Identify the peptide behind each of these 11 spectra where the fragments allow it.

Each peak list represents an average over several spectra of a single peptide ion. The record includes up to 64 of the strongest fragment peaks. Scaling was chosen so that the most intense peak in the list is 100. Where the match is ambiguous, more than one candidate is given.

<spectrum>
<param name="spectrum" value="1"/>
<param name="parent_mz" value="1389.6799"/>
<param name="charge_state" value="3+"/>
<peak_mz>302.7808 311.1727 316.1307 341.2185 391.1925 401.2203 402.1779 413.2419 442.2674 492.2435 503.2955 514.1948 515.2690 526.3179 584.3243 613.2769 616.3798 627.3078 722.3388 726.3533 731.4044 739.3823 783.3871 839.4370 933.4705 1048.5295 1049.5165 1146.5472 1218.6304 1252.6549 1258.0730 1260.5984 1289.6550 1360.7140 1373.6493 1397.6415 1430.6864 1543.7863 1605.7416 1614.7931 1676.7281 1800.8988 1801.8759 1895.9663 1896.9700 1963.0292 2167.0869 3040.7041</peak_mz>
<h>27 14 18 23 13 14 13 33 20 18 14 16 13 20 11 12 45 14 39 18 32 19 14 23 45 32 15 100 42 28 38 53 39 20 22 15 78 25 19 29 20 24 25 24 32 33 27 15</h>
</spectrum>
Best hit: ILN[+0.9840]TWEVSSDEVLASQEVHDISVAIGIDPDSDDLSQLR
Probability: 0.55
Alternative assignments: ILNTWEVSSDEVLASQ[+0.9840]EVHDISVAIGIDPDSDDLSQLR (confidence 0.35)
These differ only in where the modification sits.
Protein's organism: Escherichia coli
Matched peaks, assuming the first:
503.2955 → y4
616.3798 → y5 +L
731.4044 → y6 +D
933.4705 → y8 +SD
1048.5295 → y9 +D
1260.5984 → y11 +DP
1373.6493 → y12 +I
1430.6864 → y13 +G
1543.7863 → y14 +I
1614.7931 → y15 +A
1800.8988 → y17 +SV
1146.5472 → b10
1895.9663 → y18-H2O
1896.9700 → y18-NH3
1252.6549 → y23-H2O(2+)
839.4370 → b7-H2O
1218.6304 → b22-H2O(2+)
1360.7140 → b25-NH3(2+)
316.1307 → int. WE
341.2185 → int. VAIG
413.2419 → int. EVLA
442.2674 → int. LSQL
1049.5165 → y9 M+1
1801.8759 → y17 M+1

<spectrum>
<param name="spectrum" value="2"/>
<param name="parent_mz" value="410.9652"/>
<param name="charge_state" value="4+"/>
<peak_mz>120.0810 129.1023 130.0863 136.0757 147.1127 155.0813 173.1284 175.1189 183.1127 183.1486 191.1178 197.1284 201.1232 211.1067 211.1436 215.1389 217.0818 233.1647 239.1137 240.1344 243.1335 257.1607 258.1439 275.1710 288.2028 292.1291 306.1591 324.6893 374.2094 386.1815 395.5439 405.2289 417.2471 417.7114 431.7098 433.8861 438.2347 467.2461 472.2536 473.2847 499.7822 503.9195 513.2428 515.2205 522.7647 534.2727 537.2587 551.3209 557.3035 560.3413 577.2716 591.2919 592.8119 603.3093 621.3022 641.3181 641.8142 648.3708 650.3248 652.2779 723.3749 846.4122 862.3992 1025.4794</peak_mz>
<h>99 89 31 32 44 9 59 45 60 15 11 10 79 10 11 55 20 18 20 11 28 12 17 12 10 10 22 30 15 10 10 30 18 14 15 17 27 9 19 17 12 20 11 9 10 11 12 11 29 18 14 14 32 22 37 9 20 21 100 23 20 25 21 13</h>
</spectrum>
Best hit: IEVN[+0.9840]GEGRHPLYQK
Probability: 0.99
Monoisotopic mass: 1639.8318 Da | Backbone bonds with an ion: 9 of 13 | Protein's organism: Escherichia coli | Order not shown by the fragments: I1-E2, G5-E6, G7-H9
Matched peaks:
147.1127 → y1 +K
275.1710 → y2 +Q
438.2347 → y3 +Y
551.3209 → y4 +L
648.3708 → y5 +P
324.6893 → y5(2+)
499.7822 → y8(2+) +GRH
592.8119 → y10(2+) +GE
395.5439 → y10(3+)
650.3248 → y11(2+) +N[+0.9840]
433.8861 → y11(3+)
243.1335 → b2 +IE
129.1023 → y1-H2O
130.0863 → y1-NH3
257.1607 → y2-H2O
258.1439 → y2-NH3
211.1067 → y3-NH3(2+)
641.3181 → y11-H2O(2+)
641.8142 → y11-NH3(2+)
537.2587 → b10-NH3(2+)
215.1389 → a2
374.2094 → int. PLY
136.0757 → imm Y

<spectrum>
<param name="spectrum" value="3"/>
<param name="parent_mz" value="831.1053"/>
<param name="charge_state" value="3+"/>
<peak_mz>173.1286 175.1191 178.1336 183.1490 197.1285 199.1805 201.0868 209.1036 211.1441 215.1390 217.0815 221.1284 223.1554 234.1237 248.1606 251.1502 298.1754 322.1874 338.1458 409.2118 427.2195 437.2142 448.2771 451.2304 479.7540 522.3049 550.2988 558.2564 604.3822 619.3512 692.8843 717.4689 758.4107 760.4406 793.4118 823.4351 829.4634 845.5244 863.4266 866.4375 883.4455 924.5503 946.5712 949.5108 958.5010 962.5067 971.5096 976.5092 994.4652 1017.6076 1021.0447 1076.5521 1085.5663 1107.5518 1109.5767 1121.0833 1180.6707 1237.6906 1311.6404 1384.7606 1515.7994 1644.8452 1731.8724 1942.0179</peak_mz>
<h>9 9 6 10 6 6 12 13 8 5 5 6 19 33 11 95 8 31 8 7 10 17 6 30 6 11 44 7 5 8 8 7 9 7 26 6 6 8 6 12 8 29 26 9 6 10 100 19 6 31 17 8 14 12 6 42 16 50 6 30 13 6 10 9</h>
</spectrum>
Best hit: IHAEVPLSEMFGYATQLRSLTK
Probability: 0.99
Monoisotopic mass: 2490.2941 Da | Backbone bonds with an ion: 18 of 21 | Protein's organism: Escherichia coli | Order not shown by the fragments: P6-L7, S19-L20, T21-K22
Matched peaks:
248.1606 → y2 +TK
448.2771 → y4 +SL
604.3822 → y5 +R
717.4689 → y6 +L
845.5244 → y7 +Q
946.5712 → y8 +T
1017.6076 → y9 +A
1180.6707 → y10 +Y
1237.6906 → y11 +G
619.3512 → y11(2+)
1384.7606 → y12 +F
692.8843 → y12(2+)
1515.7994 → y13 +M
758.4107 → y13(2+)
1644.8452 → y14 +E
1731.8724 → y15 +S
866.4375 → y15(2+)
1942.0179 → y17 +PL
971.5096 → y17(2+)
1021.0447 → y18(2+) +V
1085.5663 → y19(2+) +E
1121.0833 → y20(2+) +A
793.4118 → y21(3+) +H
251.1502 → b2 +IH
322.1874 → b3 +A
451.2304 → b4 +E
550.2988 → b5 +V
760.4406 → b7 +PL
976.5092 → b9 +SE
1107.5518 → b10 +M
1311.6404 → b12 +FG
962.5067 → y17-H2O(2+)
1076.5521 → y19-H2O(2+)
829.4634 → b8-H2O
958.5010 → b9-H2O
479.7540 → b9-H2O(2+)
223.1554 → a2
522.3049 → a5
183.1490 → int. PL-CO
197.1285 → int. VP
201.0868 → int. AE
209.1036 → int. HA
211.1441 → int. PL
215.1390 → int. LT
217.0815 → int. SE
298.1754 → int. PLS
338.1458 → int. HAE
427.2195 → int. PLSE
437.2142 → int. HAEV
558.2564 → int. PLSEM

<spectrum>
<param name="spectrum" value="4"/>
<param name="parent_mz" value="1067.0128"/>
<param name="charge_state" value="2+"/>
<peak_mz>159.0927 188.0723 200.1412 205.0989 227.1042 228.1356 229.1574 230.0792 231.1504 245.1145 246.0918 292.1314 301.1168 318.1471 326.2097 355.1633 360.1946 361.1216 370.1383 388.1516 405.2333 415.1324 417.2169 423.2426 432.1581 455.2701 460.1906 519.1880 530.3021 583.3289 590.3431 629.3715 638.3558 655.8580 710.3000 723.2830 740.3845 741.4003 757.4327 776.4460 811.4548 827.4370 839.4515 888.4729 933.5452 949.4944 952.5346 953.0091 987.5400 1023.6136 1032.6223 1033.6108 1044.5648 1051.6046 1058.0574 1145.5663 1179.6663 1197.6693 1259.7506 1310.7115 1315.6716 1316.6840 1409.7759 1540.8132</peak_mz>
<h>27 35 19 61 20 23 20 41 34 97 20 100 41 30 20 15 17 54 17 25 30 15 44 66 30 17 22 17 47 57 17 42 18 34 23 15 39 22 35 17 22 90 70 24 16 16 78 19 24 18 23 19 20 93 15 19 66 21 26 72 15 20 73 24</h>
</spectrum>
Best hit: KFFPGYVLVQMVMN[+0.9840]DASW
Probability: 0.99
Monoisotopic mass: 2132.0111 Da | Backbone bonds with an ion: 11 of 17 | Protein's organism: Escherichia coli | Order not shown by the fragments: K1-F3, P4-Y6, N14-A16
Matched peaks:
205.0989 → y1 +W
292.1314 → y2 +S
423.2426 → b3 +KFF
740.3845 → b6 +PGY
839.4515 → b7 +V
952.5346 → b8 +L
1051.6046 → b9 +V
1179.6663 → b10 +Q
1310.7115 → b11 +M
655.8580 → b11(2+)
1409.7759 → b12 +V
1540.8132 → b13 +M
460.1906 → y4-H2O
405.2333 → b3-H2O
811.4548 → a7
1023.6136 → a9
200.1412 → int. VQ-CO
228.1356 → int. VQ
318.1471 → int. PGY
417.2169 → int. PGYV
530.3021 → int. PGYVL
629.3715 → int. PGYVLV
159.0927 → imm W
741.4003 → b6 M+1

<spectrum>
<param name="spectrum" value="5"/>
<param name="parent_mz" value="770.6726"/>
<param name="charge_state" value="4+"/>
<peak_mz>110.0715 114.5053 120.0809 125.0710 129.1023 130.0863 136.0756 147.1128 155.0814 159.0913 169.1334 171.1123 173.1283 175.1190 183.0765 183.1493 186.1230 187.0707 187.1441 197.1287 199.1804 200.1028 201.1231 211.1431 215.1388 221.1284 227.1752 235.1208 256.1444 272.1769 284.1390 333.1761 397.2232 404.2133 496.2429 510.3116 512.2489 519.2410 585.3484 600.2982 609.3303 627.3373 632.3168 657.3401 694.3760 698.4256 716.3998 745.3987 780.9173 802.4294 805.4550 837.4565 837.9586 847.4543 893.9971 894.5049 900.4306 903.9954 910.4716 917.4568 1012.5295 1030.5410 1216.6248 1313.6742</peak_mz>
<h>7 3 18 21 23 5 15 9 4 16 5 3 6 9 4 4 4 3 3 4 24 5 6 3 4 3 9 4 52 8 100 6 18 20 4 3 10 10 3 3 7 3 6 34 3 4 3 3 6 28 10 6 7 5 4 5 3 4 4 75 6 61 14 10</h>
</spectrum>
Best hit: KASQVAILNANYIASRLQDAFPVLYTGR
Probability: 0.90
Monoisotopic mass: 3078.6615 Da | Backbone bonds with an ion: 10 of 27 | Protein's organism: Escherichia coli | Order not shown by the fragments: K1-A6, L8-N11, A14-F21, P22-V23, T26-G27
Matched peaks:
175.1190 → y1 +R
333.1761 → y3 +TG
496.2429 → y4 +Y
609.3303 → y5 +L
805.4550 → y7 +PV
847.4543 → y15(2+)
903.9954 → y16(2+) +I
657.3401 → y17(3+) +Y
585.3484 → b6
698.4256 → b7 +I
397.2232 → b4-H2O
120.0809 → imm F
136.0756 → imm Y

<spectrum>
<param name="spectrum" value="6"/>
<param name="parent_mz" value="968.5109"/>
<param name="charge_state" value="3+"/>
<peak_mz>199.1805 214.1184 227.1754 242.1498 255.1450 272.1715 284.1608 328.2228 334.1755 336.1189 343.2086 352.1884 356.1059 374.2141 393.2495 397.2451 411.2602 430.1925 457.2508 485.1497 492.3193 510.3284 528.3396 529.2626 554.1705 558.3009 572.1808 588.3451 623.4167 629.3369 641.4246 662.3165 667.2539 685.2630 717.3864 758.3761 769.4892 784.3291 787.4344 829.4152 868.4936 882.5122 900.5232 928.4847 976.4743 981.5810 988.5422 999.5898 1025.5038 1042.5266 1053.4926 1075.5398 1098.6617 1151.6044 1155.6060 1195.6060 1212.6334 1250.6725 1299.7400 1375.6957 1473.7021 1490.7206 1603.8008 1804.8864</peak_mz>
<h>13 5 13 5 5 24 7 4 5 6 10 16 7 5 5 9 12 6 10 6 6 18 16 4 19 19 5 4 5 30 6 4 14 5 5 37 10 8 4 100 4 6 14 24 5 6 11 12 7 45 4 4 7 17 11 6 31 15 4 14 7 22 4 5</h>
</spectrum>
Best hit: IITTVLQMVVN[+0.9840]SIDYGLNVAEATNAPR
Probability: 0.99
Monoisotopic mass: 2902.5110 Da | Backbone bonds with an ion: 21 of 26 | Protein's organism: Escherichia coli | Order not shown by the fragments: T4-V5, Q7-M8, N11-S12, P26-R27
Matched peaks:
272.1715 → y2 +PR
343.2086 → y3 +A
457.2508 → y4 +N
558.3009 → y5 +T
629.3369 → y6 +A
758.3761 → y7 +E
829.4152 → y8 +A
928.4847 → y9 +V
1042.5266 → y10 +N
1155.6060 → y11 +L
1212.6334 → y12 +G
1375.6957 → y13 +Y
1490.7206 → y14 +D
1603.8008 → y15 +I
227.1754 → b2 +II
328.2228 → b3 +T
528.3396 → b5 +TV
641.4246 → b6 +L
900.5232 → b8 +QM
999.5898 → b9 +V
1098.6617 → b10 +V
255.1450 → y2-NH3
1025.5038 → y10-NH3
1195.6060 → y12-NH3
1473.7021 → y14-NH3
411.2602 → b4-H2O
510.3284 → b5-H2O
623.4167 → b6-H2O
882.5122 → b8-H2O
981.5810 → b9-H2O
199.1805 → a2
214.1184 → int. NV
242.1498 → int. LQ
334.1755 → int. YGL
336.1189 → int. DYG

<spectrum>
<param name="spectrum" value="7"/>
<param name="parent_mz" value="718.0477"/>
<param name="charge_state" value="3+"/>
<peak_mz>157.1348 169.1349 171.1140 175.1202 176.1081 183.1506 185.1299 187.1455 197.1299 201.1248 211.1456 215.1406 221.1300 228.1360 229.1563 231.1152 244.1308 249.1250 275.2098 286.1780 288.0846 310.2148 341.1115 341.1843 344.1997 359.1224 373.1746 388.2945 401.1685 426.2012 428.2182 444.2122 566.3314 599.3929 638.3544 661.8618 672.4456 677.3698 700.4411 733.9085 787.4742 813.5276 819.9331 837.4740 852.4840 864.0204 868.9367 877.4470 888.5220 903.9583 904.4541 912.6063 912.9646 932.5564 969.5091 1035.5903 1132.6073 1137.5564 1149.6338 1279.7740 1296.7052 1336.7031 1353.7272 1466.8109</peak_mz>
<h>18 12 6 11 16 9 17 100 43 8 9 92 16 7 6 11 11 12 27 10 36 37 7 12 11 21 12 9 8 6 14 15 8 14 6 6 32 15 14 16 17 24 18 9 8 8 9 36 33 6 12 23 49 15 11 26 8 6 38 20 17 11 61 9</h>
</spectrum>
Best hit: ITIAN[+0.9840]GDIGFNFTDGNLIKK
Probability: 0.99
Monoisotopic mass: 2151.1212 Da | Backbone bonds with an ion: 14 of 19 | Protein's organism: Escherichia coli | Order not shown by the fragments: I1-T2, G6-D7, G15-L17
Matched peaks:
275.2098 → y2 +KK
388.2945 → y3 +I
672.4456 → y6 +GNL
787.4742 → y7 +D
888.5220 → y8 +T
1035.5903 → y9 +F
1149.6338 → y10 +N
1296.7052 → y11 +F
1353.7272 → y12 +G
677.3698 → y12(2+)
1466.8109 → y13 +I
733.9085 → y13(2+)
819.9331 → y15(2+) +GD
877.4470 → y16(2+) +N[+0.9840]
912.9646 → y17(2+) +A
969.5091 → y18(2+) +I
215.1406 → b2 +IT
1132.6073 → y10-NH3
1336.7031 → y12-NH3
868.9367 → y16-NH3(2+)
903.9583 → y17-H2O(2+)
904.4541 → y17-NH3(2+)
197.1299 → b2-H2O
310.2148 → b3-H2O
187.1455 → a2
157.1348 → int. IA-CO
171.1140 → int. IG
185.1299 → int. IA
221.1300 → int. FT-CO
228.1360 → int. NL
231.1152 → int. FT-H2O
249.1250 → int. FT
286.1780 → int. TIA
288.0846 → int. N[+0.9840]GD
359.1224 → int. AN[+0.9840]GD
401.1685 → int. N[+0.9840]GDI

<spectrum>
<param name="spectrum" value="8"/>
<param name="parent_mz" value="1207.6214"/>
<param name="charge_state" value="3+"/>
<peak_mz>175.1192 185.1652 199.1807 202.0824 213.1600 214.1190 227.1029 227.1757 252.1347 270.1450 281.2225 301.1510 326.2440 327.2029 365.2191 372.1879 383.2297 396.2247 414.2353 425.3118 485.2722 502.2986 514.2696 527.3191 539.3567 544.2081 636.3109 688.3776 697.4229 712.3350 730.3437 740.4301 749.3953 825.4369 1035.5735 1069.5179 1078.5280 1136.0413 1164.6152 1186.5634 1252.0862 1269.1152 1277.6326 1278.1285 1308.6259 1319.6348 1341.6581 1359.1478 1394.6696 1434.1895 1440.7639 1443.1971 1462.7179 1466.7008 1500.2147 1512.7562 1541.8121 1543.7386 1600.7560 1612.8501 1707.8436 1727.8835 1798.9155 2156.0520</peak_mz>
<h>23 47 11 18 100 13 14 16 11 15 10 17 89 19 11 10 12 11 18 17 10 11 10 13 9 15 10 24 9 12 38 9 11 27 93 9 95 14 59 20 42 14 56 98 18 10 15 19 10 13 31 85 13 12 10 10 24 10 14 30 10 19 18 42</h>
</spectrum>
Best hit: ILSNVAVLEGAPPLSEHWQLFNNNEVLFNEAR
Probability: 0.90
Monoisotopic mass: 3619.8423 Da | Backbone bonds with an ion: 11 of 31 | Protein's organism: Escherichia coli | Order not shown by the fragments: S3-V5, A6-V7, L8-E9, G10-A11, P12-W18, Q19-L20, N22-V26, F28-A31
Matched peaks:
175.1192 → y1 +R
636.3109 → y5
749.3953 → y6 +L
1319.6348 → y11
1466.7008 → y12 +F
1707.8436 → y14 +QL
1277.6326 → y21(2+)
1341.6581 → y23(2+) +GA
1462.7179 → y25(2+) +LE
227.1757 → b2 +IL
527.3191 → b5 +SNV
697.4229 → b7 +AV
1269.1152 → y21-NH3(2+)
199.1807 → a2
1278.1285 → y21(2+) M+1

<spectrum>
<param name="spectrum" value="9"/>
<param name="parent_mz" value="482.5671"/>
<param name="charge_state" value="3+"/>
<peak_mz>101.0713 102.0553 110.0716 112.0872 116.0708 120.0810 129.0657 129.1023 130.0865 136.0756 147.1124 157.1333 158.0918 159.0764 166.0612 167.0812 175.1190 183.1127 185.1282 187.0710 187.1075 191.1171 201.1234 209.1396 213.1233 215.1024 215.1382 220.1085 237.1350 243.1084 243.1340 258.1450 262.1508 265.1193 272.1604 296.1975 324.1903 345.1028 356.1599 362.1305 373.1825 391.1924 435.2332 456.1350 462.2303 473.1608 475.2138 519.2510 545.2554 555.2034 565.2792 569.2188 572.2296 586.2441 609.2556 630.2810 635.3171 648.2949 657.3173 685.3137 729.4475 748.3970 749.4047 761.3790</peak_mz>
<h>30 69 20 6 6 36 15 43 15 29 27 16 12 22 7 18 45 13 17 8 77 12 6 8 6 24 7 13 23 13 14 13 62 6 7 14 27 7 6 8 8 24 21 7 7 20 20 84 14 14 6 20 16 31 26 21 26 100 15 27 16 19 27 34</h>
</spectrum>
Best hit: IN[+0.9840]DNQVIEGAESR
Probability: 0.80
Alternative assignments: INDN[+0.9840]QVIEGAESR (confidence 0.20)
These differ only in where the modification sits.
Protein's organism: Escherichia coli
Matched peaks, assuming the first:
175.1190 → y1 +R
262.1508 → y2 +S
391.1924 → y3 +E
462.2303 → y4 +A
519.2510 → y5 +G
648.2949 → y6 +E
761.3790 → y7 +I
586.2441 → b5
685.3137 → b6 +V
158.0918 → y1-NH3
373.1825 → y3-H2O
630.2810 → y6-H2O
569.2188 → b5-NH3
201.1234 → a2
657.3173 → a6
345.1028 → int. N[+0.9840]DN
473.1608 → int. N[+0.9840]DNQ
101.0713 → imm Q
102.0553 → imm E
112.0872 → imm R-NH3

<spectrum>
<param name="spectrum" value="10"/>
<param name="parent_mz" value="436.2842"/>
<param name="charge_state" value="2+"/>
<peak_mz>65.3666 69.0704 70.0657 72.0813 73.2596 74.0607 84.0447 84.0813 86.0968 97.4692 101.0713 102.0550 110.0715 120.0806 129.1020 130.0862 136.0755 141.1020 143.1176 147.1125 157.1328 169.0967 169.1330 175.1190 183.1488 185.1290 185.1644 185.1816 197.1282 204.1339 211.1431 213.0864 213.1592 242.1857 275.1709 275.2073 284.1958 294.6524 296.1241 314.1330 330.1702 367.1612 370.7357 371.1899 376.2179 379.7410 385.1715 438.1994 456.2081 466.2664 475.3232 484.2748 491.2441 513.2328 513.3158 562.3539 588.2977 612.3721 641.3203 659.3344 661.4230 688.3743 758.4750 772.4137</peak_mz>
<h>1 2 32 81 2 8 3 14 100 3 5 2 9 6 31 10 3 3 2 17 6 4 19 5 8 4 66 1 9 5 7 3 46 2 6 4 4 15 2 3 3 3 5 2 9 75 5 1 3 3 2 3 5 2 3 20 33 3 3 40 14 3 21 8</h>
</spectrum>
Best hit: IPVSSLKK
Probability: 0.99
Monoisotopic mass: 870.5539 Da | Backbone bonds with an ion: 7 of 7 | Protein's organism: Escherichia coli | Order not shown by the fragments: none
Matched peaks:
147.1125 → y1 +K
275.2073 → y2 +K
475.3232 → y4 +SL
562.3539 → y5 +S
661.4230 → y6 +V
758.4750 → y7 +P
379.7410 → y7(2+)
211.1431 → b2 +IP
484.2748 → b5 +VSS
129.1020 → y1-H2O
130.0862 → y1-NH3
370.7357 → y7-H2O(2+)
466.2664 → b5-H2O
183.1488 → a2
169.1330 → int. PV-CO
197.1282 → int. PV
242.1857 → int. LK
371.1899 → int. PVSS
612.3721 → int. PVSSLK
70.0657 → imm P
72.0813 → imm V
84.0813 → imm K-NH3
86.0968 → imm L/I

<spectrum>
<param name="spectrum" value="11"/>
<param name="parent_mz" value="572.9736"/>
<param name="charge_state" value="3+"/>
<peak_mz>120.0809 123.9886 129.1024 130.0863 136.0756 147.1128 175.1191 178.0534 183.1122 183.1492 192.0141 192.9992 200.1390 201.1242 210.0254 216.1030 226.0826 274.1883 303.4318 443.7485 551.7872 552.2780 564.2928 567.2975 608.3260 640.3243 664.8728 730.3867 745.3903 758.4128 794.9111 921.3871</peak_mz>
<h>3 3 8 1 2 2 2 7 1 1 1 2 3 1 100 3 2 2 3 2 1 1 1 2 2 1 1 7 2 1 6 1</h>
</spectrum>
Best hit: KEMIISEVRNNEVR
Probability: 0.90
Monoisotopic mass: 1715.8989 Da | Backbone bonds with an ion: 8 of 13 | Protein's organism: Escherichia coli | Order not shown by the fragments: S6-E7, V8-E12
Matched peaks:
175.1191 → y1 +R
274.1883 → y2 +V
443.7485 → y7(2+)
551.7872 → y9(2+) +SE
608.3260 → y10(2+) +I
664.8728 → y11(2+) +I
730.3867 → y12(2+) +M
794.9111 → y13(2+) +E
567.2975 → parent-NH3(3+)

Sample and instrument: Species of origin: Escherichia coli. Fragmentation used: HCD.